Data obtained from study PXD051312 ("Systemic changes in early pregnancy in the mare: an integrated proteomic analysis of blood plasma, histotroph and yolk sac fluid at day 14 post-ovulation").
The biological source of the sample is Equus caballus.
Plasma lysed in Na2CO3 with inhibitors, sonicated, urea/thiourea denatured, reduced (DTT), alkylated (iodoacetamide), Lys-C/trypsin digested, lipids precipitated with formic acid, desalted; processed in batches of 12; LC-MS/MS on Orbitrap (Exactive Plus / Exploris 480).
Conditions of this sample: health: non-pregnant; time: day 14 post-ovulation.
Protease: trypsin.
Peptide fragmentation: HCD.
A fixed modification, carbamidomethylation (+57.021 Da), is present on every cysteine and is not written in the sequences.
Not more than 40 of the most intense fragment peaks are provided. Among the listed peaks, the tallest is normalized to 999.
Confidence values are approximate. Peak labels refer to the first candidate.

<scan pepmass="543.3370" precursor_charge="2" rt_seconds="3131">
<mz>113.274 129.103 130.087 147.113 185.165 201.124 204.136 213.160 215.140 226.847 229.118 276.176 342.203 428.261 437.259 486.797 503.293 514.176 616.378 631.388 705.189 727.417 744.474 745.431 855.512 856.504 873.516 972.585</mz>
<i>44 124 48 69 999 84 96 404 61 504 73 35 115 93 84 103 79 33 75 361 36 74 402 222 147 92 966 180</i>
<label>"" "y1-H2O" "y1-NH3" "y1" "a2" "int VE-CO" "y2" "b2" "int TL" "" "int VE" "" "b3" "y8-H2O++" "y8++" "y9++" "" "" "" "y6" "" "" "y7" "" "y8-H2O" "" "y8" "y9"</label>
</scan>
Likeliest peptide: LVEIGRTLGK (prob. 99%)
Modifications: none; Monoisotopic mass: 1084.6604 Da; Bond coverage: 6 of 9; Taxon: Equus caballus; Neutral mass: 1084.659 Da; Cleavage: one end was not made by the enzyme; Order not fixed by the main ion series: G5-L8